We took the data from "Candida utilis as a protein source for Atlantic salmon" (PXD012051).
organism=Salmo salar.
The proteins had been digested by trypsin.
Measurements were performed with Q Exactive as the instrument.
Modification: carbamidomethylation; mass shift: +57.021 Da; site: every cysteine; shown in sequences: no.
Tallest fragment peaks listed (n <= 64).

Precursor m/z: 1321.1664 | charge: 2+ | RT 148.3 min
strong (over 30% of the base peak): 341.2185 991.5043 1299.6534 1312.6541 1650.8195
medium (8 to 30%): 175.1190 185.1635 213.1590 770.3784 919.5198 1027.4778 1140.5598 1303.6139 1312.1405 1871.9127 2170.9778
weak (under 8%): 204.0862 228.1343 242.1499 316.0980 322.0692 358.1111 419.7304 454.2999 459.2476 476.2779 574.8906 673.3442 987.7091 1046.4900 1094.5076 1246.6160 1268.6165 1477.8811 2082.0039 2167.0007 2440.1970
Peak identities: 175.1190 (y1), 476.2779 (y4), 770.3784 (y6), 1027.4778 (y9), 1140.5598 (y10), 1303.6139 (y11), 1650.8195 (y14), 1094.5076 (y19++), 213.1590 (b2), 341.2185 (b3), 454.2999 (b4), 991.5043 (b9), 1871.9127 (b17), 459.2476 (y4-NH3), 2170.9778 (y19-NH3), 185.1635 (a2), 1312.1405 (precursor-H2O++), 1312.6541 (precursor-NH3++), 228.1343 (int(VQ)), 242.1499 (int(QL))
Interpretation: LVQLPTTTDSFLYLGAEYMSTIR with a sodium ion in place of a proton (+21.982 Da); the site is not settled (tentative)